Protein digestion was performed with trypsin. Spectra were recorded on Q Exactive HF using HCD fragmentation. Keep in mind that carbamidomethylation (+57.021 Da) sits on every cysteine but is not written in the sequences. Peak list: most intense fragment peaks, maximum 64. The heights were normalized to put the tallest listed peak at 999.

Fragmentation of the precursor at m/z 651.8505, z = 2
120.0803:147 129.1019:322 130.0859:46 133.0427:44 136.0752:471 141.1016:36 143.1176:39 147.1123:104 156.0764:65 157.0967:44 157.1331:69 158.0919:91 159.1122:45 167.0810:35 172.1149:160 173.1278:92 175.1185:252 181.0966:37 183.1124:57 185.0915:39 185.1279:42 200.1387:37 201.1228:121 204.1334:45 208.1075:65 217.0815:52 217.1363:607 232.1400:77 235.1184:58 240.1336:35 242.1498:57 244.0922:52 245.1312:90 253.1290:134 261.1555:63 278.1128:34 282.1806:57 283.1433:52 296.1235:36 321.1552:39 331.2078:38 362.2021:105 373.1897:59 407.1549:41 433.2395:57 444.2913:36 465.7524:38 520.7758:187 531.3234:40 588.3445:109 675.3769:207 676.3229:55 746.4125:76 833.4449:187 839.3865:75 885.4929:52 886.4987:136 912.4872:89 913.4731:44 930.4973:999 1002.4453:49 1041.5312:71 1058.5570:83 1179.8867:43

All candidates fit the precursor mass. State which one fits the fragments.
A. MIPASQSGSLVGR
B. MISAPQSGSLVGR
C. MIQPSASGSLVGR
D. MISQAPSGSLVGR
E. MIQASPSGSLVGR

C: MIQPSASGSLVGR. Matching b and y ions: 9 for A, 9 for B, 14 for C, 9 for D and 12 for E.

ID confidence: 0.90
Ion assignments:
- VG-CO internal, 129.1019
- VG internal, 157.0967
- y_1-NH3, 158.0919
- PS-H2O internal, 167.0810
- y_1, 175.1185
- PS internal, 185.0915
- a_2, 217.1363
- y_2, 232.1400
- IQ internal, 242.1498
- b_2, 245.1312
- y_3, 331.2078
- b_3, 373.1897
- y_4, 444.2913
- y_10++, 465.7524
- y_11-H2O++, 520.7758
- y_5, 531.3234
- y_6, 588.3445
- y_7, 675.3769
- y_8, 746.4125
- y_9, 833.4449
- y_10-H2O, 912.4872
- y_10-NH3, 913.4731
- y_10, 930.4973
- y_11-NH3, 1041.5312
- y_11, 1058.5570
Probably mixed in: ISVYYNEATGGK (2+), giving y_1 147.1123, b_2 201.1228, y_2 204.1334, y_3 261.1555, y_4 362.2021, y_5 433.2395, y_7 676.3229, y_8 839.3865, y_9 1002.4453